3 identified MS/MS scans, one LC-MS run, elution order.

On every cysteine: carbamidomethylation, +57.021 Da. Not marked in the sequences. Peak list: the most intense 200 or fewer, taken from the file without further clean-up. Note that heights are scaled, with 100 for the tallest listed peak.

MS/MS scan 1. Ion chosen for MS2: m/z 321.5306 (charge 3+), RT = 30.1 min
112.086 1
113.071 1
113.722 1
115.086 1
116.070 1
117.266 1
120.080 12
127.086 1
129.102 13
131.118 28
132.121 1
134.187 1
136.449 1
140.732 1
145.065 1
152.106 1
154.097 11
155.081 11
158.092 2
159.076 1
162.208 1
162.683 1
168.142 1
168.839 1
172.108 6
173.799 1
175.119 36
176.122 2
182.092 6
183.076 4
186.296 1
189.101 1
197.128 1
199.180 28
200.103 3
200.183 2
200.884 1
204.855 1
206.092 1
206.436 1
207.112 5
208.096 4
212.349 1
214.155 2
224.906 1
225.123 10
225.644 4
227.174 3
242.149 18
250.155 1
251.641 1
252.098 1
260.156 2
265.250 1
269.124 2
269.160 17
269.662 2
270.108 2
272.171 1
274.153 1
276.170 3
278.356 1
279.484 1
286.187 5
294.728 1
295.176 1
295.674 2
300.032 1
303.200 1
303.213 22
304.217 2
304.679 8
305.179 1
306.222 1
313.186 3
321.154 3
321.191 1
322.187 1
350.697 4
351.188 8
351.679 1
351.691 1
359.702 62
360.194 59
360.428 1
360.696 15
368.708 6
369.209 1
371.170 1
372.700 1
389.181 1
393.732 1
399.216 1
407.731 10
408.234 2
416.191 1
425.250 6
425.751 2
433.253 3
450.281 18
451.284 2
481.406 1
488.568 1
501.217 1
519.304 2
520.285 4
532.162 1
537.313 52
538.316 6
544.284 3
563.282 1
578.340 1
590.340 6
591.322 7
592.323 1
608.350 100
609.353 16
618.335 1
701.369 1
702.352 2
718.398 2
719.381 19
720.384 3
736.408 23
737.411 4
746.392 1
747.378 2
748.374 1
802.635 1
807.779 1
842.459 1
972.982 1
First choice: LLQASFKR [confident, 99%]
Monoisotopic mass: 961.5709 Da | Backbone bonds with an ion: 7 of 7 | Taxon: Homo sapiens | Observed mass: 961.570 Da
Peak annotations: 175.119 = y1; 303.213 = y2; 450.281 = y3; 225.644 = y3++; 537.313 = y4; 269.160 = y4++; 608.350 = y5; 304.679 = y5++; 736.408 = y6; 368.708 = y6++; 425.250 = y7++; 227.174 = b2; 158.092 = y1-NH3; 286.187 = y2-NH3; 433.253 = y3-NH3; 519.304 = y4-H2O; 520.285 = y4-NH3; 260.156 = y4-H2O++; 590.340 = y5-H2O; 591.322 = y5-NH3; 295.674 = y5-H2O++; 718.398 = y6-H2O; 719.381 = y6-NH3; 359.702 = y6-H2O++; 360.194 = y6-NH3++; 199.180 = a2; 159.076 = int. AS; 172.108 = int. QA-CO; 200.103 = int. QA; 214.155 = int. LQ-CO; 242.149 = int. LQ; 276.170 = int. FK; 313.186 = int. LQA; 112.086 = R-NH3 immonium; 120.080 = F immonium; 176.122 = y1 isotope; 200.183 = a2 isotope; 269.662 = y4++ isotope; 304.217 = y2 isotope; 305.179 = y5++ isotope; 360.696 = y6-NH3++ isotope; 369.209 = y6++ isotope; 425.751 = y7++ isotope; 451.284 = y3 isotope; 538.316 = y4 isotope; 592.323 = y5-NH3 isotope; 609.353 = y5 isotope; 720.384 = y6-NH3 isotope; 737.411 = y6 isotope

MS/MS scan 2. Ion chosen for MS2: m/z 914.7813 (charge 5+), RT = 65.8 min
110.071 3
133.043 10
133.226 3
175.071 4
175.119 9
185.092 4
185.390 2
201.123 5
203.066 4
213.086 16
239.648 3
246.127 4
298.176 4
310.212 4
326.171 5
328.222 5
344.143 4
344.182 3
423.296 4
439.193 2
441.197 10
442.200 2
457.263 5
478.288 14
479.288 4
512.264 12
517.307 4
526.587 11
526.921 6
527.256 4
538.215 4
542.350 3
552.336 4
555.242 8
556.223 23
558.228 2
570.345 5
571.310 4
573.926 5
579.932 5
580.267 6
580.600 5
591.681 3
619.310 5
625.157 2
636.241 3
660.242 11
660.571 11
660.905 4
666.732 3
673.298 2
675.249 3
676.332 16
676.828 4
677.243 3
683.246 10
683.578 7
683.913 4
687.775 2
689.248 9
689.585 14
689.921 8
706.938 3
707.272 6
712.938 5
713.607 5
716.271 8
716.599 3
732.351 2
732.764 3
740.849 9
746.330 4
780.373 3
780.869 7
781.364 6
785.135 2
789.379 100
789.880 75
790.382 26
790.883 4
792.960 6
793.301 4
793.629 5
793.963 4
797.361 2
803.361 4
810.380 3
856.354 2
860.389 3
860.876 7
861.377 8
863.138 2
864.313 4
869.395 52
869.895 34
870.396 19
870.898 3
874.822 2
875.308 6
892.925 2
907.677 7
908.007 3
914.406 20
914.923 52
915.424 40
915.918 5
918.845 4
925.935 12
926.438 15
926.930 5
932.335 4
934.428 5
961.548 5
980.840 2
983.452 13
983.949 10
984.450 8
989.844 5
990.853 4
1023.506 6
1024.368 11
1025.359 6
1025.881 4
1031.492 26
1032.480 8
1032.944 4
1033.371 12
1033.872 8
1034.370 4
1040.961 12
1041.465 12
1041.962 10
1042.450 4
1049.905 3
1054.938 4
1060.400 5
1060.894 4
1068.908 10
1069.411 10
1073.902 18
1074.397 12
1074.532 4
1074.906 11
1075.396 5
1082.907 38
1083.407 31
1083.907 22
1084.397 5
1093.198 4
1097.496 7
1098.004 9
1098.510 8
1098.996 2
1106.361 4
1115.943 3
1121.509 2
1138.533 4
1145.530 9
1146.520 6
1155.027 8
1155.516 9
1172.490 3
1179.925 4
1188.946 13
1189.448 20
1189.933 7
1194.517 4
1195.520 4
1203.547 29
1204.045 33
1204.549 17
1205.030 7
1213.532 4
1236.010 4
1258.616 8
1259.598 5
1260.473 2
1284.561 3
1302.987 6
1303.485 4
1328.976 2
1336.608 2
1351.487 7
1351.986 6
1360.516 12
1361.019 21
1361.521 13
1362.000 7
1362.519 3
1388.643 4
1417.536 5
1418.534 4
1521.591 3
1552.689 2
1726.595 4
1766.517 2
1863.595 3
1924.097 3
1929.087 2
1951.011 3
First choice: DSDGDGRGDACKDDFDHDSVPDIDDICPENVDISETDFRR [confident, 99%]
Monoisotopic mass: 4568.8841 Da | Backbone bonds with an ion: 24 of 39 | Taxon: Homo sapiens | Observed mass: 4568.870 Da
Peak annotations: 175.119 = y1; 478.288 = y3; 239.648 = y3++; 1023.506 = y8; 512.264 = y8++; 1138.533 = y9; 619.310 = y10++; 676.332 = y11++; 740.849 = y12++; 789.379 = y13++; 526.587 = y13+++; 869.395 = y14++; 579.932 = y14+++; 925.935 = y15++; 983.452 = y16++; 1040.961 = y17++; 1097.496 = y18++; 1155.027 = y19++; 1203.547 = y20++; 203.066 = b2; 875.308 = b9; 1106.361 = b11; 675.249 = b13++; 732.764 = b14++; 1726.595 = b16; 932.335 = b17++; 989.844 = b18++; 660.242 = b18+++; 1033.371 = b19++; 689.248 = b19+++; 1082.907 = b20++; 1188.946 = b22++; 792.960 = b22+++; 1302.987 = b24++; 1360.516 = b25++; 1121.509 = y9-NH3; 732.351 = y12-NH3++; 780.373 = y13-H2O++; 780.869 = y13-NH3++; 860.389 = y14-H2O++; 860.876 = y14-NH3++; 666.732 = b13-NH3++; 980.840 = b18-H2O++; 1024.368 = b19-H2O++; 1073.902 = b20-H2O++; 1179.925 = b22-H2O++; 1351.487 = b25-H2O++; 175.071 = a2; 185.092 = int. PD-CO; 201.123 = int. IS; 213.086 = int. PD; 326.171 = int. PDI; 344.143 = int. DID; 439.193 = int. HDSV; 441.197 = int. PDID; 555.242 = int. PENVD; 556.223 = int. PDIDD; 110.071 = H immonium; 133.043 = C(cam) immonium; 442.200 = int. PDID isotope; 479.288 = y3 isotope; 526.921 = y13+++ isotope; 527.256 = y13+++ 2nd isotope; 580.267 = y14+++ isotope; 580.600 = y14+++ 2nd isotope; 660.571 = b18+++ isotope; 660.905 = b18+++ 2nd isotope; 676.828 = y11++ isotope; 689.585 = b19+++ isotope; 689.921 = b19+++ 2nd isotope; 781.364 = y13-NH3++ isotope; 789.880 = y13++ isotope; 790.382 = y13++ 2nd isotope; 790.883 = y13++ 3rd isotope; 793.301 = b22+++ isotope; 793.629 = b22+++ 2nd isotope; 793.963 = b22+++ 3rd isotope; 861.377 = y14-NH3++ isotope; 869.895 = y14++ isotope; 870.396 = y14++ 2nd isotope; 870.898 = y14++ 3rd isotope; 926.438 = y15++ isotope; 983.949 = y16++ isotope; 984.450 = y16++ 2nd isotope; 1033.872 = b19++ isotope; 1034.370 = b19++ 2nd isotope; 1041.465 = y17++ isotope; 1041.962 = y17++ 2nd isotope; 1074.397 = b20-H2O++ isotope; 1074.906 = b20-H2O++ 2nd isotope; 1083.407 = b20++ isotope; 1083.907 = b20++ 2nd isotope; 1098.004 = y18++ isotope; 1098.510 = y18++ 2nd isotope; 1189.448 = b22++ isotope; 1204.045 = y20++ isotope; 1204.549 = y20++ 2nd isotope; 1303.485 = b24++ isotope; 1351.986 = b25-H2O++ isotope; 1361.019 = b25++ isotope; 1361.521 = b25++ 2nd isotope

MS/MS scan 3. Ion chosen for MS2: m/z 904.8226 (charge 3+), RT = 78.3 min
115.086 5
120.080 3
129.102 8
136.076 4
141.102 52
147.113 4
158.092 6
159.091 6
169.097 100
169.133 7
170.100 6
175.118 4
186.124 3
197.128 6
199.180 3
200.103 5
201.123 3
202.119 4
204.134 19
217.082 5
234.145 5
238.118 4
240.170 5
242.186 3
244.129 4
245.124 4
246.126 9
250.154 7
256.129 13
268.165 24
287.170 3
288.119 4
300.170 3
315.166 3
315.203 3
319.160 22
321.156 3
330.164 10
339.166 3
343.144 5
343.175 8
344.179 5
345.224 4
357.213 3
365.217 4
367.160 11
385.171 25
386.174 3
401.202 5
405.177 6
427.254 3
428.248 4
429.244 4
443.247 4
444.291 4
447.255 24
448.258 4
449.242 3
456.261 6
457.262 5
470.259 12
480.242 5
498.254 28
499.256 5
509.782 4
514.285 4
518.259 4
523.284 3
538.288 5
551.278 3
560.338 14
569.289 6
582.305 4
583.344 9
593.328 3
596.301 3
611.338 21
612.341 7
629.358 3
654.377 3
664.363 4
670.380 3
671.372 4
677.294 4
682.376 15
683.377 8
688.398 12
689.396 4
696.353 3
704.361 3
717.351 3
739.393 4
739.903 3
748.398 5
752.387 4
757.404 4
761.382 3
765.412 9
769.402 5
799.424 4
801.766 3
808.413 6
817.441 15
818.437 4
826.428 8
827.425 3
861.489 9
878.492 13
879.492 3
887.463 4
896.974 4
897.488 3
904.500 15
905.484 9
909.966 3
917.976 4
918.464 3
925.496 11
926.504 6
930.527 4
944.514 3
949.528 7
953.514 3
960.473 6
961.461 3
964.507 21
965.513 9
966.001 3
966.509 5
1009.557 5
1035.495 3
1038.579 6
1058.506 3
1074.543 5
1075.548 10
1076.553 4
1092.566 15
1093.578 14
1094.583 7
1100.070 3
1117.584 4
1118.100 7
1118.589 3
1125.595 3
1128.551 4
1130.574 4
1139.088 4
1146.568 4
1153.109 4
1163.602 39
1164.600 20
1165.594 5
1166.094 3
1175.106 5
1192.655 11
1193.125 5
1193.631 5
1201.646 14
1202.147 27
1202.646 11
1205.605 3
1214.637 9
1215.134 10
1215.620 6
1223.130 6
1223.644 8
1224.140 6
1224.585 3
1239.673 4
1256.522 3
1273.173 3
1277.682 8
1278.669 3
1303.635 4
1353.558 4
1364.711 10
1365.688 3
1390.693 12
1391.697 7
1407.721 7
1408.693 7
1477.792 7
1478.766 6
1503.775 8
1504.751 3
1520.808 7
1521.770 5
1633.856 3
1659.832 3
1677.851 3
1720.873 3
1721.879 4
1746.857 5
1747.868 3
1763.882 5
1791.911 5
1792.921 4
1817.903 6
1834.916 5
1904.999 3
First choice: APVPASELLASGVLSR(cit)AQFEQLKDGK [probable, 95%]
Monoisotopic mass: 2711.4494 Da | Backbone bonds with an ion: 19 of 25 | Taxon: Homo sapiens | Observed mass: 2711.446 Da
Peak annotations: 147.113 = y1; 204.134 = y2; 319.160 = y3; 447.255 = y4; 560.338 = y5; 688.398 = y6; 817.441 = y7; 964.507 = y8; 1092.566 = y9; 1163.602 = y10; 582.305 = y10++; 1407.721 = y12; 704.361 = y12++; 1520.808 = y13; 917.976 = y17++; 169.097 = b2; 268.165 = b3; 365.217 = b4; 523.284 = b6; 765.412 = b8; 878.492 = b9; 949.528 = b10; 1192.655 = b13; 129.102 = y1-H2O; 186.124 = y2-H2O; 429.244 = y4-H2O; 670.380 = y6-H2O; 671.372 = y6-NH3; 799.424 = y7-H2O; 1075.548 = y9-NH3; 1146.568 = y10-NH3; 1390.693 = y12-NH3; 1503.775 = y13-NH3; 752.387 = y13-NH3++; 1214.637 = y23-NH3++; 250.154 = b3-H2O; 141.102 = a2; 240.170 = a3; 169.133 = int. PV-CO; 197.128 = int. PV; 200.103 = int. AQ; 201.123 = int. LS; 217.082 = int. SE; 238.118 = int. PAS-H2O; 242.186 = int. LK; 244.129 = int. KD; 245.124 = int. SR(cit); 256.129 = int. PAS; 288.119 = int. ASE; 315.166 = int. ASGV; 330.164 = int. SEL; 357.213 = int. LKD; 385.171 = int. PASE; 401.202 = int. ASEL; 405.177 = int. QFE; 427.254 = int. ELLA; 443.247 = int. SELL; 498.254 = int. PASEL; 518.259 = int. FEQL; 611.338 = int. PASELL; 120.080 = F immonium; 170.100 = b2 isotope; 386.174 = int. PASE isotope; 448.258 = y4 isotope; 499.256 = int. PASEL isotope; 612.341 = int. PASELL isotope; 689.396 = y6 isotope; 818.437 = y7 isotope; 879.492 = b9 isotope; 965.513 = y8 isotope; 966.509 = y8 2nd isotope; 1076.553 = y9-NH3 isotope; 1093.578 = y9 isotope; 1094.583 = y9 2nd isotope; 1164.600 = y10 isotope; 1165.594 = y10 2nd isotope; 1215.134 = y23-NH3++ isotope; 1391.697 = y12-NH3 isotope

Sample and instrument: Organism(s): Homo sapiens. Sample conditions: clinical group: histologically normal; time: adult; material: spinal cord; extract: basic reversed-phase peptide fractionation; method: basic reversed-phase fractionation, LTQ Orbitrap Elite; fraction: 21. Enzyme: trypsin. Fragmentation used: HCD.